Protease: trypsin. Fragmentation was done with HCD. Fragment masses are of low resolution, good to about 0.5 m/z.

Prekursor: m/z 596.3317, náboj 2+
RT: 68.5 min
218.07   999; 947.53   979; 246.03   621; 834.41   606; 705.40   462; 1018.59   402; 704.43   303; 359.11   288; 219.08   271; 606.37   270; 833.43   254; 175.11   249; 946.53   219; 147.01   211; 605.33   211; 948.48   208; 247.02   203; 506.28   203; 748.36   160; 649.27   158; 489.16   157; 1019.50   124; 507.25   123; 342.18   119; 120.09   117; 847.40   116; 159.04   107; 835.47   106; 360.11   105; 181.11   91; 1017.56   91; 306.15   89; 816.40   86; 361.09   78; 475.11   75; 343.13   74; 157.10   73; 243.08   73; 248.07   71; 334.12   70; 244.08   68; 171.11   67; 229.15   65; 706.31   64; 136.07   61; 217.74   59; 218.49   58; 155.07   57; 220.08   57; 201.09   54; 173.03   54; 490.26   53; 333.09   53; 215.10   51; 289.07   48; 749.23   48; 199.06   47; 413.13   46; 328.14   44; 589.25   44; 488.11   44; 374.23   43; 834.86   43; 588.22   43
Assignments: 506.28 (y4); 605.33 (y5 +V); 704.43 (y6 +V); 946.53 (y8 +LE); 1017.56 (y9 +A); 488.11 (b4); 157.10 (y1-H2O); 229.15 (y2-NH3); 342.18 (y3-NH3); 489.16 (y4-NH3); 816.40 (y7-NH3); 147.01 (a1); 218.07 (a2); 175.11 (y1 or b1); 246.03 (b2 or y2); 359.11 (b3 or y3); 833.43 (y7 or b7); 120.09 (imm(F)); 490.26 (y4-NH3 iso1)
Potential peptides:
1. [Carbamyl]-MALEVVFLAR: 0.85
Formula: C54H90N14O14S
Error: +0.6 ppm
Explained intensity: 42%
Bonds covered: 5 of 9
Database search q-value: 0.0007